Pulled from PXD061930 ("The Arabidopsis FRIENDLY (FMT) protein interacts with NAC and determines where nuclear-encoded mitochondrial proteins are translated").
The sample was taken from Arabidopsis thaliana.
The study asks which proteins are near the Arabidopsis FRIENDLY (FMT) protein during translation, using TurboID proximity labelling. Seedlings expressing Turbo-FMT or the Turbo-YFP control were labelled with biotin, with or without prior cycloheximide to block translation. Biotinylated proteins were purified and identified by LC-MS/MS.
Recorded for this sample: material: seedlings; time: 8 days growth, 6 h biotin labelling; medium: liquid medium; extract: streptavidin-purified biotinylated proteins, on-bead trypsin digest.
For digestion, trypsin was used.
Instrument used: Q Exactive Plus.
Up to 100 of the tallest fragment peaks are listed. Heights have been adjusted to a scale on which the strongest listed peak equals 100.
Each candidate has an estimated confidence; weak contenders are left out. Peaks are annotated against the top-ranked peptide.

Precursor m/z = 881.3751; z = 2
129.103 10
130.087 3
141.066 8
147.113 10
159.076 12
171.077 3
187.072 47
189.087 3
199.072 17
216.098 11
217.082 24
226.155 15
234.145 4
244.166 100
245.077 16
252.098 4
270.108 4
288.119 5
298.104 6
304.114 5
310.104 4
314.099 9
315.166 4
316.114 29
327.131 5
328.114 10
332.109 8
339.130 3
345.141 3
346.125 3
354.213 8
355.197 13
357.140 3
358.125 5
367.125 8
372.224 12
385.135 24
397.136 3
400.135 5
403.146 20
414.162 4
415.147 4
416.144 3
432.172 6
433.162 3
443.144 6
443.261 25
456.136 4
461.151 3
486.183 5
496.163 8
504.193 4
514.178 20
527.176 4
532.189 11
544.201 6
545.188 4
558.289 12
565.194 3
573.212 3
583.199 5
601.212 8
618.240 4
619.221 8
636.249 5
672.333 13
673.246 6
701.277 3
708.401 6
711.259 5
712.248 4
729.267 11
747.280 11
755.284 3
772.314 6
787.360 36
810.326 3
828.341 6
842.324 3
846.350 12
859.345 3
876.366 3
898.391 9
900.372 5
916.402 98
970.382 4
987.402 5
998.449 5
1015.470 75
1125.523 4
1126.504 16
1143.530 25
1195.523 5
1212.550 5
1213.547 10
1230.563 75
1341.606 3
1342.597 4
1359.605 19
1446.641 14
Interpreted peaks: [(147.113, "y1"), (244.166, "y2"), (372.224, "y3"), (443.261, "y4"), (558.289, "y5"), (672.333, "y6"), (787.360, "y7"), (916.402, "y8"), (1015.470, "y9"), (1143.530, "y10"), (1230.563, "y11"), (1359.605, "y12"), (1446.641, "y13"), (187.072, "b2"), (316.114, "b3"), (403.146, "b4"), (532.189, "b5"), (619.221, "b6"), (747.280, "b7"), (846.350, "b8"), (129.103, "y1-H2O"), (130.087, "y1-NH3"), (226.155, "y2-H2O"), (354.213, "y3-H2O"), (355.197, "y3-NH3"), (898.391, "y8-H2O"), (998.449, "y9-NH3"), (1125.523, "y10-H2O"), (1126.504, "y10-NH3"), (1212.550, "y11-H2O"), (298.104, "b3-H2O"), (385.135, "b4-H2O"), (514.178, "b5-H2O"), (601.212, "b6-H2O"), (729.267, "b7-H2O"), (828.341, "b8-H2O"), (159.076, "a2"), (288.119, "a3"), (504.193, "a5"), (189.087, "internal ES-CO"), (199.072, "internal ES-H2O"), (216.098, "internal SQ"), (217.082, "internal ES"), (245.077, "internal DE"), (304.114, "internal SES"), (314.099, "internal DES-H2O"), (315.166, "internal SQV"), (327.131, "internal ESQ-H2O"), (328.114, "internal ESE-H2O"), (332.109, "internal DES"), (345.141, "internal ESQ"), (346.125, "internal ESE"), (416.144, "internal N[+0.9840]NDA"), (432.172, "internal SESQ"), (461.151, "internal DESE")]
Proposed peptides: {"ADESESQVEN[+0.9840]NDAQPK": "95%"}
Chemical formula: C69H108N20O34; Precursor error: +1.1 ppm; Explained intensity: 83%; Cleavages seen: 14 of 15; Observed mass: 1760.736 Da; Order not shown by the fragments: A1-D2